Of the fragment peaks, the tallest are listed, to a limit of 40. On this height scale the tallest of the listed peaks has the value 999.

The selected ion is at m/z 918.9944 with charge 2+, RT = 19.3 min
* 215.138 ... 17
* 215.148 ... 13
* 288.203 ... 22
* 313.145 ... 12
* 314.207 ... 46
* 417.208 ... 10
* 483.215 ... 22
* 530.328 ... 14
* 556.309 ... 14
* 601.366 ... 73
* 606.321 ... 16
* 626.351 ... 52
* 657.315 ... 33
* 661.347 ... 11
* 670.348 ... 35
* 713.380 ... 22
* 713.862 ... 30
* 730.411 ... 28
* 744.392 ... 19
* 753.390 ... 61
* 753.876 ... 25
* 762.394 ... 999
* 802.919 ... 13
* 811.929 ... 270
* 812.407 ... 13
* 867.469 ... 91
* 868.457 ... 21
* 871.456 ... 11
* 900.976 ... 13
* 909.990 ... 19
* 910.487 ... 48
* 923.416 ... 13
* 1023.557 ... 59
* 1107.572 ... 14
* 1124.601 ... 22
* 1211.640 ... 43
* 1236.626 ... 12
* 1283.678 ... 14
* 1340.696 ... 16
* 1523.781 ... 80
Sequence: TIVPSGASTGVHEALELR (99%)
Modifications: none
Calculated mass: 1835.9741 Da
Mass error: +0.1 ppm
Intensity explained: 91%
Cleavages seen: 13 of 17
Neutral mass: 1835.974 Da
Residues the ladder does not order: T1-I2, G6-A7, L15-E16, L17-R18
Fragment assignments: y15++ (762.394), y16++ (811.929), y7 (867.469), y15 (1523.781), y5 (601.366), y15-H2O++ (753.390), y9 (1023.557), b7 (626.351), p-NH3++ (910.487), b3 (314.207), y11 (1211.640), y13++ (670.348), y14++ (713.862), y6 (730.411), y15-NH3++ (753.876), y10 (1124.601), b8 (713.380), y2 (288.203), p-H2O++ (909.990), b2 (215.138), y11++ (606.321), y4 (530.328), b12 (1107.572), y16-H2O++ (802.919), b13 (1236.626), b10 (871.456), y13-H2O++ (661.347)

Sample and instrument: Species listed for the study: Pichia kudriavzevii and Pichia kluyveri. Experimental condition: material: cells from culture; treatment: mono-culture. Digestion was done with trypsin. Acquisition instrument: timsTOF Pro.